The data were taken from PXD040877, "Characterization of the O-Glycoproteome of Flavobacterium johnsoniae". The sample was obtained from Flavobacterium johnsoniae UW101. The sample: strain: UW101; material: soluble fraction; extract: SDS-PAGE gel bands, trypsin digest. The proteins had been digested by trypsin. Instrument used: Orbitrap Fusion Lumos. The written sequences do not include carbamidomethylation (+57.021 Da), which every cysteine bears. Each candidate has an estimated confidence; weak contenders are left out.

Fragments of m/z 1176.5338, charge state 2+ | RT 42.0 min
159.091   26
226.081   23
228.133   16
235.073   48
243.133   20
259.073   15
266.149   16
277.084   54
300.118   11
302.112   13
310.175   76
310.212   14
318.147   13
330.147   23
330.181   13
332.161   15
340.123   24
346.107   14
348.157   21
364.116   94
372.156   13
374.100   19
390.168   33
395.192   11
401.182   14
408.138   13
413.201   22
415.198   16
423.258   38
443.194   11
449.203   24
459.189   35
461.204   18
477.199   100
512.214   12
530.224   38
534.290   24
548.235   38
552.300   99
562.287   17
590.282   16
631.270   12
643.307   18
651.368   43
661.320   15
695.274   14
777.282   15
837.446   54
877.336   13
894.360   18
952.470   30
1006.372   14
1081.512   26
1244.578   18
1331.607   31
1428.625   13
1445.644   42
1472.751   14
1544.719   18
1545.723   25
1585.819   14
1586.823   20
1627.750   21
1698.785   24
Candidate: ISM[+15.9949]ELAM[+15.9949]VNSYEDWVELYK
How sure: 0.99
Runners-up: n/a
Modified residues: oxidation on M3 and oxidation on M7 | Calculated monoisotopic mass: 2351.0701 Da | Error: -7.3 ppm | Matched intensity: 79% | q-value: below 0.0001 | Source protein: Response regulator receiver protein (Fjoh_2906, A5FFU4) | Residues: 140-158 | Taxon: Flavobacterium johnsoniae | Residues whose order the peaks leave open: I1-M3, Y18-K19
Fragment matches: 310.175 -> y2, 423.258 -> y3, 552.300 -> y4, 651.368 -> y5, 837.446 -> y6, 952.470 -> y7, 1081.512 -> y8, 1244.578 -> y9, 1331.607 -> y10, 1445.644 -> y11, 1544.719 -> y12, 348.157 -> b3, 477.199 -> b4, 590.282 -> b5, 661.320 -> b6, 534.290 -> y4-H2O, 1428.625 -> y11-NH3, 1627.750 -> y13-CH4SO, 1698.785 -> y14-CH4SO, 330.147 -> b3-H2O, 413.201 -> b4-CH4SO, 459.189 -> b4-H2O, 643.307 -> b6-H2O, 449.203 -> a4, 562.287 -> a5, 235.073 -> internal SM[+15.9949], 243.133 -> internal EL, 259.073 -> internal M[+15.9949]E-H2O, 277.084 -> internal M[+15.9949]E, 302.112 -> internal DW, 318.147 -> internal AM[+15.9949]V, 332.161 -> internal LAM[+15.9949], 346.107 -> internal SM[+15.9949]E-H2O, 364.116 -> internal SM[+15.9949]E, 372.156 -> internal M[+15.9949]EL-H2O, 390.168 -> internal M[+15.9949]EL, 401.182 -> internal DWV, 408.138 -> internal YED, 415.198 -> internal WVE, 461.204 -> internal M[+15.9949]ELA, 530.224 -> internal EDWV, 159.091 -> immonium W, 1545.723 -> y12 isotope